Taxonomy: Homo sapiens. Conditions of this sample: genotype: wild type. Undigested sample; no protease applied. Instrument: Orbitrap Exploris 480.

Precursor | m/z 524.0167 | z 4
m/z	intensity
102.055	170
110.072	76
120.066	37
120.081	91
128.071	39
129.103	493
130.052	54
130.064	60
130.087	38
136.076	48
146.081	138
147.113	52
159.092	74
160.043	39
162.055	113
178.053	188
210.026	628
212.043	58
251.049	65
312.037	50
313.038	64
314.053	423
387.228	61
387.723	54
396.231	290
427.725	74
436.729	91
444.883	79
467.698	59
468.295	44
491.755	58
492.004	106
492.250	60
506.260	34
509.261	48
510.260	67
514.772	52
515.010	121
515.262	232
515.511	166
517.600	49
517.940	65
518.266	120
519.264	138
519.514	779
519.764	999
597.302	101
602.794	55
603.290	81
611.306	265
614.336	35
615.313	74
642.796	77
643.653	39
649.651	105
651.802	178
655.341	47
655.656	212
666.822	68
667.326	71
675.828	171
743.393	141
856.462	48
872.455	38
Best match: EERLSKEWEDSKRWSK (0.90)
Formula: C91H141N27O30 | Calculated mass: 2092.0338 Da | Mass error: +1.9 ppm | Share of listed intensity explained: 56% | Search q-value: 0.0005 | Protein's organism: Homo sapiens | Measured neutral mass: 2092.038 Da | Residues whose order the peaks leave open: E2-S5, E9-D10, S11-S15
Fragment ions:
y1	147.113
y6++	396.231
y8++	518.266
y9++	611.306
y10++	675.828
y15+++	655.341
y15++++	491.755
b5	615.313
b7	872.455
b7++	436.729
b10++	651.802
b15+++	649.651
y1-H2O	129.103
y1-NH3	130.087
y6-H2O++	387.228
y8-H2O++	509.261
y9-NH3++	602.794
y10-H2O++	666.822
b5-H2O	597.302
b7-H2O++	427.725
b10-H2O++	642.796
a1	102.055
p-H2O++++	519.514
p-NH3++++	519.764
imm W	159.092
y15++++ 13C	492.004
y15++++ 13C2	492.250
y9-NH3++ 13C	603.290
y10-H2O++ 13C	667.326